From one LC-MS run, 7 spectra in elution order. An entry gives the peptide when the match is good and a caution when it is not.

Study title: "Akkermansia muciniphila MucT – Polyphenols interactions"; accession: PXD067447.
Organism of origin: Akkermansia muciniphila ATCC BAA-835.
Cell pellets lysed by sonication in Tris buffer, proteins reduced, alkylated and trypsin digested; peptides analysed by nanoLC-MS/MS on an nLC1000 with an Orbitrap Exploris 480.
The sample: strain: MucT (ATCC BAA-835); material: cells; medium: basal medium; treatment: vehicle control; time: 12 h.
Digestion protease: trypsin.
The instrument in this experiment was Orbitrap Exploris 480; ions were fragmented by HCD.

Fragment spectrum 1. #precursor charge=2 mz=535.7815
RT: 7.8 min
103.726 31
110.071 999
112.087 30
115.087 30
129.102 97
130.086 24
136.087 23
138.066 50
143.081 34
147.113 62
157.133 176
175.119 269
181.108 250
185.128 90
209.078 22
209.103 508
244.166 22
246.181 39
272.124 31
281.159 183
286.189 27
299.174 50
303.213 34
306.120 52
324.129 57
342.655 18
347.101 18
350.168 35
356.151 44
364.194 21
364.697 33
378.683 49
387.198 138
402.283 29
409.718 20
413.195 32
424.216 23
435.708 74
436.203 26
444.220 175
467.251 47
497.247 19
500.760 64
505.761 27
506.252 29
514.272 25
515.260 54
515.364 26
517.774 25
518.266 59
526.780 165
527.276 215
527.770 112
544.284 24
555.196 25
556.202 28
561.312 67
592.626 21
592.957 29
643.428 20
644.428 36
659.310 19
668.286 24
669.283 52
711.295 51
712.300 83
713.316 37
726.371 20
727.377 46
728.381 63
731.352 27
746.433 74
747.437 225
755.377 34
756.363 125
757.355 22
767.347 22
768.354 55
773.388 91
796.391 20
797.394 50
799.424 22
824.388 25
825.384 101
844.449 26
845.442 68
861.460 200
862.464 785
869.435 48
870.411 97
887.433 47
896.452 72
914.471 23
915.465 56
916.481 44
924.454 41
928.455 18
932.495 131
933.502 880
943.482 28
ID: HADCQIVKR isolated at M+1 0.99
Molecular formula: C44H76N16O13S
Calculated mass: 1068.5498 Da
Taxon: Akkermansia muciniphila
Matched peaks:
- imm. H, 110.071
- y8 iso1, 933.502
- y7 iso1, 862.464
- b2, 209.103
- y1, 175.119
- a2, 181.108
- y6 iso1, 747.437
- y7, 861.460
- y8, 932.495
- y6, 746.433
- b3, 324.129
- y8-17, 915.465
- b7 iso1, 768.354
- b3-18, 306.120
- y5 iso1, 644.428
- y2, 303.213
- imm. R-17, 112.087
- y3, 402.283
- b5 iso1, 556.202
- y2-17, 286.189
- y4, 515.364
- b5, 555.196
- b6, 668.286
- b7, 767.347
- y5, 643.428
- internal DCQ, 347.101

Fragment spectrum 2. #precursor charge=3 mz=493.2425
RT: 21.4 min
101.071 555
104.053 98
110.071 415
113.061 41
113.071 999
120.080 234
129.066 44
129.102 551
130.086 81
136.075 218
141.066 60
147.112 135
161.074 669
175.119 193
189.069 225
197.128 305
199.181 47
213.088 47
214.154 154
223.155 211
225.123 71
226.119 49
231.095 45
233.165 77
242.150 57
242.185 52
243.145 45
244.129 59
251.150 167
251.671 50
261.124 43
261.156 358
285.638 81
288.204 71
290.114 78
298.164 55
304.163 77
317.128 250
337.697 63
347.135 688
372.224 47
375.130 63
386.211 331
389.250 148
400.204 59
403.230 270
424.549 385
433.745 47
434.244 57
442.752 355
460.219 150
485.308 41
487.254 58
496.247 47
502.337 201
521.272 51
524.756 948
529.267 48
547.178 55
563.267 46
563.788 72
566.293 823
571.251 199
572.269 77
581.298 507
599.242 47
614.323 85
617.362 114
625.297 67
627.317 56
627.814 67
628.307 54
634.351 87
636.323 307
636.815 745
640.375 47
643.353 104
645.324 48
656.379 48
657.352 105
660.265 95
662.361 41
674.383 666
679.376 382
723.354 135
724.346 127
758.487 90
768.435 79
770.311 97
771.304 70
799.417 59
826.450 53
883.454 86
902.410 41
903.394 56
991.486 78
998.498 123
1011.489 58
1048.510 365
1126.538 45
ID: GMQLGN(-nh3)GYGDLKNK 0.70
Matched peaks:
- y10^2, 524.756
- y12-17^2, 636.815
- a2, 161.074
- y6, 674.383
- imm. Q, 101.071
- y1-18, 129.102
- y11^2, 581.298
- y10, 1048.510
- y2, 261.156
- y12-18^2, 636.323
- b3, 317.128
- b2, 189.069
- imm. Y, 136.075
- y4, 502.337
- y3, 389.250
- y1, 147.112
- y5, 617.362
- y6-17, 657.352
- imm. M, 104.053
- y1-17, 130.086
- y9, 991.486
- y6^2, 337.697
- internal GN(-nh3)GY, 375.130
- y2-17, 244.129
- y4^2, 251.671
- y12^2, 645.324
- y3-17, 372.224
- y9^2, 496.247
- y2-18, 243.145
- y4-17, 485.308

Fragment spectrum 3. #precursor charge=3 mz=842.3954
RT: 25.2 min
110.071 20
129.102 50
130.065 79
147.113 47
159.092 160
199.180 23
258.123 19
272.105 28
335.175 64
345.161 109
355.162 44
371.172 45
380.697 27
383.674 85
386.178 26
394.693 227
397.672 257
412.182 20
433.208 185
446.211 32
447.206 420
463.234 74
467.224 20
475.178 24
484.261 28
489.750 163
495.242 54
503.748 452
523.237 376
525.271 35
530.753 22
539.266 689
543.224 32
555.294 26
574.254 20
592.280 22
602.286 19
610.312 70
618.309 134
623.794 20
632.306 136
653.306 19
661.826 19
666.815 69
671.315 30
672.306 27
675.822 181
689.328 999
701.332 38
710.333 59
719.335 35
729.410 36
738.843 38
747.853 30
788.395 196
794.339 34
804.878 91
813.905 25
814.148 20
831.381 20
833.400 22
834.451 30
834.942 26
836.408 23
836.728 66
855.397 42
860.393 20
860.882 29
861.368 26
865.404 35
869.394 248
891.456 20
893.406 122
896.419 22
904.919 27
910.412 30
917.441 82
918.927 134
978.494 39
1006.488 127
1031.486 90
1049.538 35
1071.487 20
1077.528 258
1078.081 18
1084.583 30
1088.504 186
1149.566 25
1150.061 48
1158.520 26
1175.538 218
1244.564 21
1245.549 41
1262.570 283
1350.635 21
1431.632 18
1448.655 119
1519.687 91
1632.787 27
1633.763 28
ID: DRNHPC(pam)VIAWSSGNEVPEQGMK 0.75
Matched peaks:
- y6, 689.328
- b9^2, 539.266
- b8^2, 503.748
- b7^2, 447.206
- b4, 523.237
- y12, 1262.570
- b9, 1077.528
- b6^2, 397.672
- b15^2, 869.394
- y11, 1175.538
- y7, 788.395
- y10, 1088.504
- b11^2, 675.822
- imm. W, 159.092
- b10^2, 632.306
- b16^2, 918.927
- b8, 1006.488
- b7, 893.406
- y13, 1448.655
- b14^2, 804.878
- y14, 1519.687
- y9, 1031.486
- y8, 917.441
- y4, 463.234
- b11-18^2, 666.815
- y3, 335.175
- b12-18^2, 710.333
- a4, 495.242
- y1-18, 129.102
- y1, 147.113
- internal PEQ, 355.162
- y12-17, 1245.549
- a8, 978.494
- b13-18^2, 738.843
- b12^2, 719.335
- a9, 1049.538
- b6, 794.339
- internal PEQGM, 543.224
- y4-17, 446.211
- y6-18, 671.315
- b13^2, 747.853
- b16-17^2, 910.412
- b15-17^2, 860.882
- internal PC(pam)VI, 484.261
- internal PC(pam), 272.105
- y6-17, 672.306
- y11-17, 1158.520
- internal PC(pam)VIA, 555.294
- b3, 386.178
- y5, 592.280
- b9-17^2, 530.753
- b11, 1350.635
- y12-18, 1244.564
- b15-18^2, 860.393
- internal PEQG, 412.182
- b10-17^2, 623.794
- y10-17, 1071.487
- imm. H, 110.071
- b5-18, 602.286
- internal AW, 258.123
- y13-17, 1431.632

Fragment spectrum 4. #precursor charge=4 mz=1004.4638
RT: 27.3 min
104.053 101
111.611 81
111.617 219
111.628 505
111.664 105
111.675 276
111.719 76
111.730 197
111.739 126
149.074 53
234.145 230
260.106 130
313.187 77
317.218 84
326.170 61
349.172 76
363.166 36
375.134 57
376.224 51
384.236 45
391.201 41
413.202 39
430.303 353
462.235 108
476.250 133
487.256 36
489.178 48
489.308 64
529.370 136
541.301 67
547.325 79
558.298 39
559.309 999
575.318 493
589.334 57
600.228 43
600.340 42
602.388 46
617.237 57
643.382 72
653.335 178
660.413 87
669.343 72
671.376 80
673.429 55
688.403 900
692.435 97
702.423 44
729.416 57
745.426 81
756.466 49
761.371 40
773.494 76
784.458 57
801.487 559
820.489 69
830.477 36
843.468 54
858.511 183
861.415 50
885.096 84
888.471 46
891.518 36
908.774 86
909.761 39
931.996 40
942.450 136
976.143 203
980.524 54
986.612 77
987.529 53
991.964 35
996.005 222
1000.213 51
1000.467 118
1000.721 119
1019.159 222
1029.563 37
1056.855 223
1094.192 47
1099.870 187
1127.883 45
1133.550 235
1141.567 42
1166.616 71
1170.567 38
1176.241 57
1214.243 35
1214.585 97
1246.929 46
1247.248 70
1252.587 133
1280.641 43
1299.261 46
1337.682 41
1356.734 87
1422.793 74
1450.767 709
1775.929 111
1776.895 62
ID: MQDNQTELETTAAANDTSCSC(pam)PSARELAVTRFQQAR 0.30
Matched peaks:
- y31^3, 1133.550
- y29^3, 1056.855
- y17^2, 996.005
- y28^3, 1019.159
- y27^3, 976.143
- y30^3, 1099.870
- y26^3, 942.450
- y34^3, 1252.587
- b2, 260.106
- p-17^4 iso2, 1000.721
- p-17^4 iso1, 1000.467
- imm. M, 104.053
- y33^3 iso1, 1214.585
- y25^3, 908.774
- y24^3, 885.096
- b5, 617.237
- y32^3, 1176.241
- b3, 375.134
- y12-17^2, 729.416
- y8-18, 987.529
- p-17^4, 1000.213
- y23^3, 861.415
- b4, 489.178
- y7-18, 888.471
- y20^2, 1141.567
- y20^3, 761.371
- y33^3, 1214.243

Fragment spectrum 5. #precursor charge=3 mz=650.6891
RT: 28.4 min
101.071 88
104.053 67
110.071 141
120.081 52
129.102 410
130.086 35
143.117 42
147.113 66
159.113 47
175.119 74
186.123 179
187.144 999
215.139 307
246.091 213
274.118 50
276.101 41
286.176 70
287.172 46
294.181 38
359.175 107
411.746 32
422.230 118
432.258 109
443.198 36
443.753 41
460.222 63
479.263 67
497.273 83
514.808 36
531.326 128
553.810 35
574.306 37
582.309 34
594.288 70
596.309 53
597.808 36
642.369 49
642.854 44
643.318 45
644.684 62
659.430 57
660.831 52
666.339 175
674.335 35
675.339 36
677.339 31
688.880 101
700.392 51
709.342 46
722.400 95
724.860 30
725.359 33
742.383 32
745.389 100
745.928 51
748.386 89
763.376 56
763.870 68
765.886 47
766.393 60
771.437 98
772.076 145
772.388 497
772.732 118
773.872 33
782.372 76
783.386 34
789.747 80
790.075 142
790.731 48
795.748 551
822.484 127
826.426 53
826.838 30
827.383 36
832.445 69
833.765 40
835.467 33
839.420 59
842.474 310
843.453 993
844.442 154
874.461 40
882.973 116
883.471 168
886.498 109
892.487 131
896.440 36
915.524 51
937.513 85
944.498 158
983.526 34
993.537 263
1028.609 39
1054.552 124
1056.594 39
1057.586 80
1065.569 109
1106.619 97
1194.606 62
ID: GKTC(pam)IGNVITGIKDGQFK 0.75
Matched peaks:
- y1-18, 129.102
- y9, 993.537
- b2, 186.123
- y16^2 iso1, 883.471
- b8, 844.442
- y8, 892.487
- y16^2, 882.973
- y13^2, 688.880
- y10, 1106.619
- imm. Q, 101.071
- y9^2, 497.273
- y5, 594.288
- y15^2, 832.445
- y4, 479.263
- y1, 147.113
- p-18^3, 644.684
- b8-18, 826.426
- imm. F, 120.081
- b3, 287.172
- y2, 294.181
- b5, 574.306
- y10^2, 553.810
- y1-17, 130.086
- y7, 835.467

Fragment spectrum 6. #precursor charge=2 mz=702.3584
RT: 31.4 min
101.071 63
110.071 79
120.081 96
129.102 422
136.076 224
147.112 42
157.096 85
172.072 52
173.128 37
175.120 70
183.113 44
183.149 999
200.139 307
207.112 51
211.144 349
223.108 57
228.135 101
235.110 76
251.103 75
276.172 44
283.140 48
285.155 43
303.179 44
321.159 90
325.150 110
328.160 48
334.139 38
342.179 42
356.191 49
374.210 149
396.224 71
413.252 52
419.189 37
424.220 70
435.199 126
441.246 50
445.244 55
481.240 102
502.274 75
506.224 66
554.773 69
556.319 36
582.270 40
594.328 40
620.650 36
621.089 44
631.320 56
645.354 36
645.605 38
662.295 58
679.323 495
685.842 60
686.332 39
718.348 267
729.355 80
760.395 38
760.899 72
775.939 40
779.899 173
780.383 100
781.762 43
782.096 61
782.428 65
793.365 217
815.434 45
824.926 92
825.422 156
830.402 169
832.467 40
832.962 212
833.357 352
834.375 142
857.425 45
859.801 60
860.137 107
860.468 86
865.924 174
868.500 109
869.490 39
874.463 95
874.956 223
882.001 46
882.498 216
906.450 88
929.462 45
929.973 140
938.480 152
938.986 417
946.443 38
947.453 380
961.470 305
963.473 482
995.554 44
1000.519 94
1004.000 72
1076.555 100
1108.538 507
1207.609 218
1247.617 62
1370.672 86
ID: GVGNLGLNPFNC(pam)K 0.90
Molecular formula: C61H98N18O18S
Calculated mass: 1402.7027 Da
Taxon: Akkermansia muciniphila
Matched peaks:
- y5, 679.323
- y8, 963.473
- a2, 129.102
- y6, 793.365
- y3, 435.199
- b6-17, 481.240
- y9, 1076.555
- imm. F, 120.081
- y2, 321.159
- y7, 906.450
- b2, 157.096
- b5-17, 424.220
- y11, 1247.617
- y5-17, 662.295
- a5, 413.252
- b5, 441.246
- b4, 328.160
- internal GNL, 285.155
- internal GNLG, 342.179
- y1, 147.112
- b7-17, 594.328
- y4, 582.270
- y8-17, 946.443

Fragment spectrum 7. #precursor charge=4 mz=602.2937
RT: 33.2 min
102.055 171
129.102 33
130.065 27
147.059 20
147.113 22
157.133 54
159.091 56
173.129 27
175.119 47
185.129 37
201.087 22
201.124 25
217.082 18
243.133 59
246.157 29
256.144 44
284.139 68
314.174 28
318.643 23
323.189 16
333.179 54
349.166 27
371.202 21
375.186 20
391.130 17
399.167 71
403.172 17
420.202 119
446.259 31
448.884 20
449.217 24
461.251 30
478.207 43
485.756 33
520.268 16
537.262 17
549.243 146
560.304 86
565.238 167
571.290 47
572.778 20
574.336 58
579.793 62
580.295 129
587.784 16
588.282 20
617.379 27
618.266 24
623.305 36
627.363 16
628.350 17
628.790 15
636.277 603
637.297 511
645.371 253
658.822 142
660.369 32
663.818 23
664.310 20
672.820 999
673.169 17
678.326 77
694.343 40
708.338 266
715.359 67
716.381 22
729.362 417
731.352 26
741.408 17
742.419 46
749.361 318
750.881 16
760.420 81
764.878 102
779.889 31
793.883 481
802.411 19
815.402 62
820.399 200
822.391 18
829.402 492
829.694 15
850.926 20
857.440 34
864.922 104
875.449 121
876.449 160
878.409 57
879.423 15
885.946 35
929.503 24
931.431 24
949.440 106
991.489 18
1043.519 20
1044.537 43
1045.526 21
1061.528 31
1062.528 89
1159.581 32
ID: LRAERDSAACEAALEALSEC(pam)AR 0.75
Matched peaks:
- b13^2, 672.820
- y5, 636.277
- b12^2, 637.297
- b16^2, 829.402
- b15^2, 793.883
- b14^2, 729.362
- y6, 749.361
- y7, 820.399
- imm. E, 102.055
- y4, 549.243
- y3, 420.202
- y8, 949.440
- y9, 1062.528
- internal LE, 243.133
- internal AL-28, 157.133
- y1, 175.119
- internal AL, 185.129
- b17^2, 885.946
- b9^2, 485.756
- y2, 246.157
- internal LS-28, 173.129
- y6-18, 731.352
- internal LS, 201.124
- y5-18, 618.266
- b13^3 iso1, 449.217
- y8-18, 931.431
- y5^2, 318.643
- b13-18^2, 663.818
- internal AE, 201.087
- b6^2, 371.202
- b13^3, 448.884
- y6^2, 375.186
- b13-17^2, 664.310
- internal SE, 217.082
- internal SEC(pam), 391.130
- b10^2, 537.262
- y3-17, 403.172
- b12-17^2, 628.790